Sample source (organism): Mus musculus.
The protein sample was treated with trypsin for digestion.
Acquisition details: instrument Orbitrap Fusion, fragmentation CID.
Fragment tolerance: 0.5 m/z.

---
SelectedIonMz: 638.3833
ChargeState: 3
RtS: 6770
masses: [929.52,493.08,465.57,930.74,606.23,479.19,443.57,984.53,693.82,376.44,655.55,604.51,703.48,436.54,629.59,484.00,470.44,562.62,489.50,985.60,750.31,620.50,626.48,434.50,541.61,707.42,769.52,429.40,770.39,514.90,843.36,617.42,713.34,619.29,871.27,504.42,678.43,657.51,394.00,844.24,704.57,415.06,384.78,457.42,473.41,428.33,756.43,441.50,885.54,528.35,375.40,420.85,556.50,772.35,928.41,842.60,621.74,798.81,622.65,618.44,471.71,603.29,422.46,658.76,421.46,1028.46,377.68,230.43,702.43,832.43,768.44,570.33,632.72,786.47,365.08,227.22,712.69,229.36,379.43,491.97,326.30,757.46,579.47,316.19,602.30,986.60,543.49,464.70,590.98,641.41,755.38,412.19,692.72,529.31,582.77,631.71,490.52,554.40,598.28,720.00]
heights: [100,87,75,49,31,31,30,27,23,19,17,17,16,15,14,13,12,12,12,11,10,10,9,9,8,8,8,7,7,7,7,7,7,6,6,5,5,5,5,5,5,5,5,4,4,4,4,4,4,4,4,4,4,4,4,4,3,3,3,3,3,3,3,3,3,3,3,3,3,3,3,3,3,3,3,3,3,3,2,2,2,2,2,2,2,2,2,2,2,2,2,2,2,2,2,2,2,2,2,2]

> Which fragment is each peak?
[(376.44, "y1"), (434.50, "b6-H2O^2"), (443.57, "b6^2"), (465.57, "y6^2"), (484.00, "b7-H2O^2"), (489.50, "y2"), (490.52, "y2 13C"), (493.08, "b7^2"), (528.35, "b5"), (562.62, "y11^3"), (604.51, "y3"), (606.23, "b9^2"), (655.55, "b10^2"), (693.82, "y8^2"), (703.48, "y4"), (704.57, "y4 13C"), (750.31, "y9^2"), (885.54, "b6"), (929.52, "y6"), (984.53, "b7"), (985.60, "b7 13C")]

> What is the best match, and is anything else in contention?
  VEGEIK(tmt)VPEVDIK(tmt) - almost certain